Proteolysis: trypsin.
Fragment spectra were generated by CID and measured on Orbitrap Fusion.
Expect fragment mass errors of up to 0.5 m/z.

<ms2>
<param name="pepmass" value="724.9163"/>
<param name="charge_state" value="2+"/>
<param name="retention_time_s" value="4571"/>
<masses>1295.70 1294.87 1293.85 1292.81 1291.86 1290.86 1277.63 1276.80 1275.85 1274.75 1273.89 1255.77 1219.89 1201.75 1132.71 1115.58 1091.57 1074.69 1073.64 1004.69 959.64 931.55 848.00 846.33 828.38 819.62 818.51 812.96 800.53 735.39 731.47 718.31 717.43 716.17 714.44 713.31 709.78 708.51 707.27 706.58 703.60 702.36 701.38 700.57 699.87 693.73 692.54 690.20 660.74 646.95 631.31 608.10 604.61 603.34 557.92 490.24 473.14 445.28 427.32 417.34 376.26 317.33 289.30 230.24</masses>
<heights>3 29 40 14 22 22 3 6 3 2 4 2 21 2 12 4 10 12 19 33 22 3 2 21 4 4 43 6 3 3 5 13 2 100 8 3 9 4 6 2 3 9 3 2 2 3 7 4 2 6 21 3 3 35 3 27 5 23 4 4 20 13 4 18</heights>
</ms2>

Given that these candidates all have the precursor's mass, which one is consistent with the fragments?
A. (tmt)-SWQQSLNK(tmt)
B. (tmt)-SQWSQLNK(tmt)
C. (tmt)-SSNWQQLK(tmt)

Which one? B, (tmt)-SQWSQLNK(tmt).

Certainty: near certain, 99%
Matched peaks:
m/z 716.17: precursor-H2O++
m/z 818.51: y5
m/z 603.34: y3 or a3
m/z 1004.69: y6
m/z 490.24: y2
m/z 445.28: b2
m/z 959.64: b6
m/z 846.33: b5
m/z 631.31: b3
m/z 376.26: y1
m/z 1073.64: b7
m/z 718.31: b4
m/z 317.33: b1
m/z 1132.71: y7
m/z 1074.69: b7 isotope
m/z 714.44: y4-NH3
m/z 731.47: y4
m/z 417.34: a2
m/z 819.62: y5 isotope
m/z 1115.58: y7-NH3
m/z 427.32: b2-H2O
m/z 828.38: b5-H2O
m/z 289.30: a1
m/z 931.55: a6
m/z 800.53: y5-H2O
m/z 701.38: b4-NH3